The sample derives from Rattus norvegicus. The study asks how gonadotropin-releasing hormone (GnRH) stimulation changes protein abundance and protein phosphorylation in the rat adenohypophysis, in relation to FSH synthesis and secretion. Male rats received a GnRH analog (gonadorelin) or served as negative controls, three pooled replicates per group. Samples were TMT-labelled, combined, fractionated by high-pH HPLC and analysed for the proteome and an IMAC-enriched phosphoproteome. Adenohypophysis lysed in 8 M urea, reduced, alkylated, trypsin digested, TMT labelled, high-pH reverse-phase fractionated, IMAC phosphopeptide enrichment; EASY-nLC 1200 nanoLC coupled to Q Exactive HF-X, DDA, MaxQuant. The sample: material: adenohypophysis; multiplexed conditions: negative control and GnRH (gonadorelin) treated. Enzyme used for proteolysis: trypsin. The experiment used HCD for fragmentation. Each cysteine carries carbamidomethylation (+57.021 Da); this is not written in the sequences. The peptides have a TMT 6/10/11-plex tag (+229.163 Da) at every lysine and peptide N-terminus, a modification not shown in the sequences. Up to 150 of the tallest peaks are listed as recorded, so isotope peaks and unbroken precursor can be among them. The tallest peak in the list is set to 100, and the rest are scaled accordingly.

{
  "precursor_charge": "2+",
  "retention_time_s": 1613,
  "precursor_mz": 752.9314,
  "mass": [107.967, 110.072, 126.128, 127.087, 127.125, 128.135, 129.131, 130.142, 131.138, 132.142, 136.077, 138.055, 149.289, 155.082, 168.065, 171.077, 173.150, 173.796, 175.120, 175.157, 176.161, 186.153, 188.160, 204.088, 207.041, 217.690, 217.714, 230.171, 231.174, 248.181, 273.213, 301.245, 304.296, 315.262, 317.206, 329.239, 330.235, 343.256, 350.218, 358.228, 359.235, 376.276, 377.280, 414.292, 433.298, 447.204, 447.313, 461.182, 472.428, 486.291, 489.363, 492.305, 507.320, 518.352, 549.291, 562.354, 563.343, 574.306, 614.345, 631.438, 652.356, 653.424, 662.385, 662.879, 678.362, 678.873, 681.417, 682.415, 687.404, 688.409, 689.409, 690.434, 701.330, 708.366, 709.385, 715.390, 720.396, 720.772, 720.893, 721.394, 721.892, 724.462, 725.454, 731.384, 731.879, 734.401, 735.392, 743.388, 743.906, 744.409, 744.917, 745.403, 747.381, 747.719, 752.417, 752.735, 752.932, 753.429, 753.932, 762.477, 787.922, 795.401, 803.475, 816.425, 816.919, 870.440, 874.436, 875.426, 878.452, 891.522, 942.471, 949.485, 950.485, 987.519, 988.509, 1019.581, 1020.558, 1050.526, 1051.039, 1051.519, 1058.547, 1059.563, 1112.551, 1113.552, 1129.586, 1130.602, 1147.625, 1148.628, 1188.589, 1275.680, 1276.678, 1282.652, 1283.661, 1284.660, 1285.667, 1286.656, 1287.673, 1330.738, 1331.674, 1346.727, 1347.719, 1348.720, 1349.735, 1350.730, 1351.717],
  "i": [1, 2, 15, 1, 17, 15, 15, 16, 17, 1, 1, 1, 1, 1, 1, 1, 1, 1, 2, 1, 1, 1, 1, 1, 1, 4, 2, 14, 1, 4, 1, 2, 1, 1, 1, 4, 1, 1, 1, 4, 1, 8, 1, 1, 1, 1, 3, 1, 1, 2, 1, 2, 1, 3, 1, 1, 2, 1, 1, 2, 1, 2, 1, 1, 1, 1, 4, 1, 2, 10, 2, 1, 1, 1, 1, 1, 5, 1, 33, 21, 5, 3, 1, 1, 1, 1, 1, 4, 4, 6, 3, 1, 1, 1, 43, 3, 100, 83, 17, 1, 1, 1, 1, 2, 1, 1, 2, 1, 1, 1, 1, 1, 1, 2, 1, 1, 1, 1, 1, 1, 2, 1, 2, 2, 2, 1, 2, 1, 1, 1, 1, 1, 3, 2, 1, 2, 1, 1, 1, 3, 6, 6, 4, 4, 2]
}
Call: QQQEMLAAK 0.99
Modifications: only the fixed ones | Molecular formula: C59[13C]8H115N15[15N]2O19S | Calculated monoisotopic mass: 1503.8485 Da | Mass error: -0.2 ppm | Bonds covered: 8 of 8 | Protein's organism: Rattus norvegicus | Observed mass: 1503.848 Da | Residues whose order the peaks leave open: none
Peak assignments: p^2+ 752.932, p^2+ M+1 753.429, reporter ion 127.125, p^2+ M+2 753.932, reporter ion 131.138, reporter ion 130.142, reporter ion 126.128, reporter ion 128.135, reporter ion 129.131, tag ion 230.171, y1 376.276, p-NH3^2+ 744.409, b1 358.228, b4 743.388, p-NH3^2+ M+1 744.917, y2 447.313, y3 518.352, b6 987.519, b8-NH3 1112.551, b7 1058.547, b2 486.291, y8 1147.625, y4 631.438, b5 874.436, b8 1129.586, b8-NH3 M+1 1113.552, y5 762.477, y7 1019.581, b3 614.345, y6 891.522, a1 330.235, tag ion M+1 231.174, y8 M+1 1148.628, reporter ion M+1 132.142, y1 M+1 377.280, a4 715.390